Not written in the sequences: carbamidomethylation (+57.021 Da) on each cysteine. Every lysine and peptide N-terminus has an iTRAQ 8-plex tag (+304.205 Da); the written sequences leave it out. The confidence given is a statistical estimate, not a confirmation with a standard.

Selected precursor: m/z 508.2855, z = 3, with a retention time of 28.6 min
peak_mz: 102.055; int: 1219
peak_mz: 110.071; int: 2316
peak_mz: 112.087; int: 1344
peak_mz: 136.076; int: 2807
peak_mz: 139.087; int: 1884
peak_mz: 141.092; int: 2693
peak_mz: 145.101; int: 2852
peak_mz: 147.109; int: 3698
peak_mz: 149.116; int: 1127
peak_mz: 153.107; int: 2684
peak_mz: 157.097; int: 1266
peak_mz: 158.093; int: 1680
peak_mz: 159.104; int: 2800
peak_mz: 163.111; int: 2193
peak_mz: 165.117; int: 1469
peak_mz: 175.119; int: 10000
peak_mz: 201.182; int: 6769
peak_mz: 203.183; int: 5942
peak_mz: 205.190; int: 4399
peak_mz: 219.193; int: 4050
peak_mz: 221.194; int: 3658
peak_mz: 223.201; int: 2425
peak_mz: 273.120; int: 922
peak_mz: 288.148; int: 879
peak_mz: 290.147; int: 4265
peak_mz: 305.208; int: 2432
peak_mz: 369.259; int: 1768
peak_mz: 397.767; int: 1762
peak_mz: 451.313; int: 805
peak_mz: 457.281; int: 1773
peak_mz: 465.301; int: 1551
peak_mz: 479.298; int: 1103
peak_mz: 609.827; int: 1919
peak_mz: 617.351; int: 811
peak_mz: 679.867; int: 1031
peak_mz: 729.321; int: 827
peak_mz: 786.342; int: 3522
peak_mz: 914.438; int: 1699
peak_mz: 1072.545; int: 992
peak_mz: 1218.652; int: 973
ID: KGYFEDR
Confidence: 0.98
Chemical formula: C55[13C]14H107N17[15N]2O19
Calculated mass: 1521.8401 Da
Precursor mass error: -3.6 ppm
Intensity explained: 33%
Bonds covered: 5 of 6
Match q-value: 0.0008
Organism: Capra hircus
Neutral mass: 1521.835 Da
Stretches of unproven order: F4-E5
Peak assignments:
ion	m/z
y1+	175.119
y2+	290.147
y6+	786.342
Y immonium	136.076
b1++	369.259
b2++	397.767
y1-NH3+	158.093
R-NH3 immonium	112.087
E immonium	102.055
b3++	479.298
y2-NH3+	273.120
y5+	729.321
b5++	617.351

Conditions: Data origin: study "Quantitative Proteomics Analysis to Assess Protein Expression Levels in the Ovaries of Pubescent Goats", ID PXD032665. The sample was obtained from Capra hircus. Recorded for this sample: strain: Anhui white goat; material: ovary; itraq mix: prepubertal and pubertal ovaries. The digestion used trypsin. The instrument in this experiment was Q Exactive HF.